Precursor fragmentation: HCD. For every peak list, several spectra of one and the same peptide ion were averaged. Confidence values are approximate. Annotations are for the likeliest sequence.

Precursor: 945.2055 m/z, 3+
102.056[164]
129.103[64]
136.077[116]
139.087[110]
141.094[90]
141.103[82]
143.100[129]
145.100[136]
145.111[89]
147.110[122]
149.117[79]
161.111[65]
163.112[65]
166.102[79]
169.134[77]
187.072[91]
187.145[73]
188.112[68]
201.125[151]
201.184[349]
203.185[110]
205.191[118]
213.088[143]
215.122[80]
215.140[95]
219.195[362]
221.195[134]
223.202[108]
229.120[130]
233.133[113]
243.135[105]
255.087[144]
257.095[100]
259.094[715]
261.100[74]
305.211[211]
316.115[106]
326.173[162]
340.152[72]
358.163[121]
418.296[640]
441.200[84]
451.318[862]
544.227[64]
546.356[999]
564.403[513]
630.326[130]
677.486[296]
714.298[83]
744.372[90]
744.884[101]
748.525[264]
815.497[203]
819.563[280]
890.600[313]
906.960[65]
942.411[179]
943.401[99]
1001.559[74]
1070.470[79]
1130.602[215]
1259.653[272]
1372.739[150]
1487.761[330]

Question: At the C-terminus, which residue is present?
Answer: Lysine, K.

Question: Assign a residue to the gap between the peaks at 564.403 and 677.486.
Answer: The interval measures 113.083 and matches leucine or isoleucine (L/I), residue mass 113.084.

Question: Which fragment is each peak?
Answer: y1 at 451.318, y2 at 564.403, y3 at 677.486, y4 at 748.525, y5 at 819.563, y6 at 890.600, b1 at 418.296, b2 at 546.356, b5 at 815.497, b7 at 1001.559, b8 at 1130.602, b9 at 1259.653, b10 at 1372.739, b11 at 1487.761, EG internal at 187.072, TL-CO internal at 187.145, LD-CO internal at 201.125, TL internal at 215.140, LD internal at 229.120, EL internal at 243.135, EE internal at 259.094, EGE internal at 316.115, ELD-H2O internal at 340.152, ELD internal at 358.163, immonium E at 102.056, cleaved tag at 305.211

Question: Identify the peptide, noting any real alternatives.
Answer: [iTRAQ8plex]-IQPTAEGEELDLETLAAALLK[iTRAQ8plex]
Assignment confidence: very high, 99%
Could also be: none

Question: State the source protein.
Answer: ATP-dependent RNA helicase DeaD (deaD, P0A9P6), residues 410 to 430.

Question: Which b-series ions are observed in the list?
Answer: b1, b2, b5, b7, b8, b9, b10 and b11.

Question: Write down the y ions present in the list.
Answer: y1, y2, y3, y4, y5 and y6.